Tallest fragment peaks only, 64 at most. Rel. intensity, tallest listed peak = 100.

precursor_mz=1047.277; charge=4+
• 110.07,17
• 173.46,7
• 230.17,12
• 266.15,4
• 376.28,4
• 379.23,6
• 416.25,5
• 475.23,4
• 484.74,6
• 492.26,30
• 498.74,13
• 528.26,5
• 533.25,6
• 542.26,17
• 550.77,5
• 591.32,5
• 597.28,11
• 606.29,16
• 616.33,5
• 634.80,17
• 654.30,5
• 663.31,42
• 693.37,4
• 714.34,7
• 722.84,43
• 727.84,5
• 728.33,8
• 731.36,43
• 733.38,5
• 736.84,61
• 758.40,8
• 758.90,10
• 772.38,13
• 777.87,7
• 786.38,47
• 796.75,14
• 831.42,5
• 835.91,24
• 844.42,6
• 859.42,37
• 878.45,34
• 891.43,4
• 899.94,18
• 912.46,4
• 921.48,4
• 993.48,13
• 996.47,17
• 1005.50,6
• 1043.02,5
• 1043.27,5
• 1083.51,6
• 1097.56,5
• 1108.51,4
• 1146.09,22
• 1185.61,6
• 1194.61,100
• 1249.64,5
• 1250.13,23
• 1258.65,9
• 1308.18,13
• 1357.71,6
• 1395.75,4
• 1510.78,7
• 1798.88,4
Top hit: [TMT6plex]-WAEDQHSQGGFVVQPPALWQTEK[TMT6plex]DDWTVPYGR
Confidence in the match: very high, 99%
Mods: a TMT 6/10/11-plex tag on the N-terminus and a TMT 6/10/11-plex tag on K23
Theoretical neutral mass: 4185.0750 Da
Bonds covered: 23 of 31
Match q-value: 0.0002
Protein match: L-amino-acid oxidase (IL4I1, Q96RQ9)
Position in protein: 444-475
Species: Homo sapiens
Precursor neutral mass: 4185.079 Da
Interpreted peaks:
• 110.07,17 "immonium H"
• 173.46,7 "unassigned"
• 230.17,12 "tag ion"
• 266.15,4 "internal-PPA"
• 376.28,4 "unassigned"
• 379.23,6 "internal-PPAL"
• 416.25,5 "b1+"
• 475.23,4 "y4-NH3+"
• 484.74,6 "unassigned"
• 492.26,30 "y4+"
• 498.74,13 "b6++"
• 528.26,5 "unassigned"
• 533.25,6 "b7-H2O++"
• 542.26,17 "b7++"
• 550.77,5 "unassigned"
• 591.32,5 "y5+"
• 597.28,11 "b8-H2O++"
• 606.29,16 "b8++"
• 616.33,5 "b3+"
• 634.80,17 "b9++"
• 654.30,5 "b10-H2O++"
• 663.31,42 "b10++"
• 693.37,4 "internal-PPALWQ"
• 714.34,7 "unassigned"
• 722.84,43 "unassigned"
• 727.84,5 "b11-H2O++"
• 728.33,8 "b11-NH3++"
• 731.36,43 "b4+"
• 733.38,5 "y10++"
• 736.84,61 "b11++"
• 758.40,8 "unassigned"
• 758.90,10 "unassigned"
• 772.38,13 "unassigned"
• 777.87,7 "b12-NH3++"
• 786.38,47 "b12++"
• 796.75,14 "y18+++"
• 831.42,5 "a5+"
• 835.91,24 "b13++"
• 844.42,6 "unassigned"
• 859.42,37 "b5+"
• 878.45,34 "y7+"
• 891.43,4 "b14-NH3++"
• 899.94,18 "b14++"
• 912.46,4 "y13++"
• 921.48,4 "unassigned"
• 993.48,13 "y8+"
• 996.47,17 "b6+"
• 1005.50,6 "y14++"
• 1043.02,5 "precursor-NH3++++"
• 1043.27,5 "precursor-NH3++++ 13C"
• 1083.51,6 "b7+"
• 1097.56,5 "y16++"
• 1108.51,4 "y9+"
• 1146.09,22 "y17++"
• 1185.61,6 "y18-H2O++"
• 1194.61,100 "y18++"
• 1249.64,5 "y19-H2O++"
• 1250.13,23 "y19-NH3++"
• 1258.65,9 "y19++"
• 1308.18,13 "y20++"
• 1357.71,6 "y21++"
• 1395.75,4 "unassigned"
• 1510.78,7 "unassigned"
• 1798.88,4 "b14+"

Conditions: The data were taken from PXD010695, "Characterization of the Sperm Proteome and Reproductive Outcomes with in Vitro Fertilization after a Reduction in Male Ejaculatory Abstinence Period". The specimen is from Homo sapiens. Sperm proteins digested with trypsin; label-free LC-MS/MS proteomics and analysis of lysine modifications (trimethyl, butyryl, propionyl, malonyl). Experimental condition: material: sperm from semen; clinical group: normal. Proteins were proteolysed with trypsin. Fragmentation by HCD; spectra measured on Orbitrap Fusion.